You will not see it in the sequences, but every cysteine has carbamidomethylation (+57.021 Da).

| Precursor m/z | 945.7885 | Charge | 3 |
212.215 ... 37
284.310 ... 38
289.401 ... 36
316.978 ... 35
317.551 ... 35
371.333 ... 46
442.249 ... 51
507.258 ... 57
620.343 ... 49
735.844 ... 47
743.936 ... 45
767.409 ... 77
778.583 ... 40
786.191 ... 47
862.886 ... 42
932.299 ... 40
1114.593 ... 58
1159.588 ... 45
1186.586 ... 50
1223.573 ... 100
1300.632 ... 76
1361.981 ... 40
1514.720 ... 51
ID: HTGPGILSM(+15.99)ANAGPNTNGSQFFLCTVK
Certainty: 0.60
Alternatives: anything else 0.40
Precursor neutral mass: 2834.344 Da
Fragment matches: 507.258 (y4); 620.343 (y5); 767.409 (y6); 1186.586 (y10); 1300.632 (y11); 1223.573 (b13); 1159.588 (b13-CH4SO)

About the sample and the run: Sample source (organism): Sparus aurata. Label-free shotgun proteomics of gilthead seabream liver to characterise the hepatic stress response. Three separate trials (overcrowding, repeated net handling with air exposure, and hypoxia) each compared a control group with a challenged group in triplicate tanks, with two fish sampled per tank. Sample conditions: material: liver; trial: net handling; time: 45 days. Proteins were proteolysed with trypsin. Run on Q Exactive.